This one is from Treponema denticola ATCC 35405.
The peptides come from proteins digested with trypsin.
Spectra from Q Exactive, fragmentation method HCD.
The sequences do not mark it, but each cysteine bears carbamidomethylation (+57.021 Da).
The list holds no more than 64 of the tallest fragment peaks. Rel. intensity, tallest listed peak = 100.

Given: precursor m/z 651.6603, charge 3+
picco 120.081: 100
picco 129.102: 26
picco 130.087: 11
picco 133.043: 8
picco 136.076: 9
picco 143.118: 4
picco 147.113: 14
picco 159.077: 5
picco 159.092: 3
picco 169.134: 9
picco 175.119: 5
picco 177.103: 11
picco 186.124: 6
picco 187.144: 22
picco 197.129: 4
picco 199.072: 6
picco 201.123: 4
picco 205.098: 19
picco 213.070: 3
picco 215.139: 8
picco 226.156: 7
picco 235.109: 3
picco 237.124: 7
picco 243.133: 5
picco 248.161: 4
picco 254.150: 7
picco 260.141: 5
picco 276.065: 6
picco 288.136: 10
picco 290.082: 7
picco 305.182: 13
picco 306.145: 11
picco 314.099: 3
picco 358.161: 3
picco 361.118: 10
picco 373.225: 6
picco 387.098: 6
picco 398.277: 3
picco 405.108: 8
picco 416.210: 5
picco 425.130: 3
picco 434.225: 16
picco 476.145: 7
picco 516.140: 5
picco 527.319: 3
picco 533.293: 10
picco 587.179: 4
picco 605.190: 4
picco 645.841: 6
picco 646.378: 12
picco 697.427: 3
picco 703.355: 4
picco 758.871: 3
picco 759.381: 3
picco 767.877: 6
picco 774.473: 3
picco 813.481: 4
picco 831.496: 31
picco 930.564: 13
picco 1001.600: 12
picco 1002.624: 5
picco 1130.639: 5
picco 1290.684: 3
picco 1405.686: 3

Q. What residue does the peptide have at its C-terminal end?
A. The residue is lysine (K).

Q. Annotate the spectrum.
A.
120.08 imm(F)
129.10 y1-H2O
130.09 y1-NH3
133.04 imm(C(cam))
147.11 y1
159.08 int. GT
177.10 a2
186.12 int. GK
187.14 int. TI-CO
197.13 int. TI-H2O
205.10 b2
215.14 int. TI
243.13 int. IE
248.16 y2
276.07 int. DC
288.14 b3-H2O
290.08 int. CE
305.18 y3
306.15 b3
358.16 int. IED
361.12 int. CEA
387.10 int. EDC-H2O
398.28 int. VGKL
405.11 int. EDC
416.21 y4-H2O
434.23 y4
476.15 int. DCEA
533.29 y5
645.84 y12^2
646.38 y6
703.36 y13^2
758.87 y14-H2O^2
767.88 y14^2
774.47 y7
813.48 y8-H2O
831.50 y8
930.56 y9
1001.60 y10
1130.64 y11
1290.68 y12

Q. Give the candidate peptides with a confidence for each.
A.
1. FGTIEDCEAVGKLVEGTK (99%)